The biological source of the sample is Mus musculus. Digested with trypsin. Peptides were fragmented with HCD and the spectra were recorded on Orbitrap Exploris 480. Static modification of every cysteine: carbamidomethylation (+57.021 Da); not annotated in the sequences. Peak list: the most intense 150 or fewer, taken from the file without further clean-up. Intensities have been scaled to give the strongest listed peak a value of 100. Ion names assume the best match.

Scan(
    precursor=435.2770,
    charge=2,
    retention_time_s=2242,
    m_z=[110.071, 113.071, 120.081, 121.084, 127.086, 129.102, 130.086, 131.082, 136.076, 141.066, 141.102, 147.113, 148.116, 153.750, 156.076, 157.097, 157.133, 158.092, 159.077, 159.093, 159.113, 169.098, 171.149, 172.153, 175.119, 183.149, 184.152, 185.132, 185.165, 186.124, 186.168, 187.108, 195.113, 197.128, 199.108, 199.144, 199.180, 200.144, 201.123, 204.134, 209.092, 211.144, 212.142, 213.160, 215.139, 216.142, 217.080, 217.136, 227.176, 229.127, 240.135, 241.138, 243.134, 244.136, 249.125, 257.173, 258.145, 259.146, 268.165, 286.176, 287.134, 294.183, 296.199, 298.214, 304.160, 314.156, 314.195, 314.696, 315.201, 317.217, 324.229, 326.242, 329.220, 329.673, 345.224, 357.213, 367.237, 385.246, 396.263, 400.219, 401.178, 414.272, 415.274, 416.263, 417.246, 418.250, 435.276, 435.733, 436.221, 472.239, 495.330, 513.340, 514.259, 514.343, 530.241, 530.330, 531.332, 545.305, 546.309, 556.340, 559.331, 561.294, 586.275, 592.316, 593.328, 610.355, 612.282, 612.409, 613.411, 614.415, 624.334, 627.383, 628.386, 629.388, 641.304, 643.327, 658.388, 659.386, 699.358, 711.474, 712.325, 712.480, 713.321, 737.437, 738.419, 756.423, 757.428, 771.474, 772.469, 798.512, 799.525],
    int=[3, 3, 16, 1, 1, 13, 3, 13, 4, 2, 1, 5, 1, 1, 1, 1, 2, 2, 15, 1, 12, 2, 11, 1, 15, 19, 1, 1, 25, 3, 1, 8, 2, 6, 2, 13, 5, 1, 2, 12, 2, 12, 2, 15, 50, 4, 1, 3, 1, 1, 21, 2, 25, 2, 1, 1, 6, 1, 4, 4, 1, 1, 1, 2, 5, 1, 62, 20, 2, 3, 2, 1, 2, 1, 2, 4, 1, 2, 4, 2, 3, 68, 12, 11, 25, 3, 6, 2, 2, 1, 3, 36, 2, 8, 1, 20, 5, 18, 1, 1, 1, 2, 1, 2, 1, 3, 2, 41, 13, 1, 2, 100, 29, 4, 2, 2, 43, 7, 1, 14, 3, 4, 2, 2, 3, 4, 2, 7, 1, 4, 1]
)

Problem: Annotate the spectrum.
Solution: [(129.102, "y1-18"), (130.086, "y1-17"), (131.082, "a2"), (141.066, "b2-18"), (147.113, "y1"), (148.116, "y1+i"), (159.077, "b2"), (186.124, "y2-18"), (187.108, "y2-17"), (204.134, "y2"), (240.135, "b3-18"), (241.138, "b3-18+i"), (257.173, "y5^2"), (258.145, "b3"), (259.146, "b3+i"), (268.165, "int(PLG)"), (286.176, "int(SVV)"), (296.199, "int(VVP)"), (298.214, "int(VVV)"), (317.217, "y3"), (329.220, "a4"), (357.213, "b4"), (367.237, "int(VPLG)"), (385.246, "int(SVVV)"), (396.263, "y4-18"), (414.272, "y4"), (415.274, "y4+i"), (435.276, "prec^2"), (513.340, "y5"), (514.343, "y5+i"), (612.409, "y6"), (613.411, "y6+i"), (614.415, "y6+2i"), (711.474, "y7"), (712.480, "y7+i"), (798.512, "y8")]

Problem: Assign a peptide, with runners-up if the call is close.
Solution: ASVVVPLGK (confidence 0.99)

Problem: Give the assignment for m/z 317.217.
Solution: What appears at m/z 317.217 is y3, namely the last 3 residues (LGK), charge 1+.

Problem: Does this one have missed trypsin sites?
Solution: Missed sites: 0.

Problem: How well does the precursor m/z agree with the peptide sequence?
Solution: That is an error of +1.4 ppm, since the calculated m/z is 435.2764.